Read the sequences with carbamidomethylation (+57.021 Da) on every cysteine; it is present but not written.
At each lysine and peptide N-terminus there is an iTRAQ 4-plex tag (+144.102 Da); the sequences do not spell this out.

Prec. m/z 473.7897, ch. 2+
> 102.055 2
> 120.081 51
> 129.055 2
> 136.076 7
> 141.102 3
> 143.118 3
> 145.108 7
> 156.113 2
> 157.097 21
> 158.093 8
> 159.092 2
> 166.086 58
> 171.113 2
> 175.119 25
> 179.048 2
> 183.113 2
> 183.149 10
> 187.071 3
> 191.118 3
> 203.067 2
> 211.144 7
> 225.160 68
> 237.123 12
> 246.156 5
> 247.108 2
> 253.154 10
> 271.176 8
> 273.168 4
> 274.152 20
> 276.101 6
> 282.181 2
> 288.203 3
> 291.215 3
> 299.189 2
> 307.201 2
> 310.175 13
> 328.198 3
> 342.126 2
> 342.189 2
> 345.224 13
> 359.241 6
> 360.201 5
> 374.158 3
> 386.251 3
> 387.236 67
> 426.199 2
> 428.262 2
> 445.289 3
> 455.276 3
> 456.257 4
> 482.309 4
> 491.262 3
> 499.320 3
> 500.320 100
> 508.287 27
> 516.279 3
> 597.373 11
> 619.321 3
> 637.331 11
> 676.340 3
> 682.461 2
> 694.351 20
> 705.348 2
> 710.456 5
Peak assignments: 166.086 y1+ | 237.123 y2+ | 274.152 b1+ | 387.236 b2+ | 500.320 b3+ | 597.373 b4+ | 710.456 b5+ | 482.309 b3-H2O+ | 246.156 a1+ | 359.241 a2+ | 682.461 a5+ | 183.149 internal IP-CO | 211.144 internal IP | 282.181 internal PLA | 102.055 imm. E | 120.081 imm. F | 145.108 intact tag
Peptide matches:
* ELIPLAF (confidence 95%)
Modifications: only the fixed ones | Intensity explained: 53% | Bonds covered: 6 of 6 | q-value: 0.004

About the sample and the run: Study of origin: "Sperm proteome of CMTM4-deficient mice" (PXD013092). The analysed material came from Mus musculus. Recorded for this sample: material: sperm; itraq mix: Cmtm4 knockout and wild type. Enzyme used for proteolysis: trypsin. Measured on Q Exactive.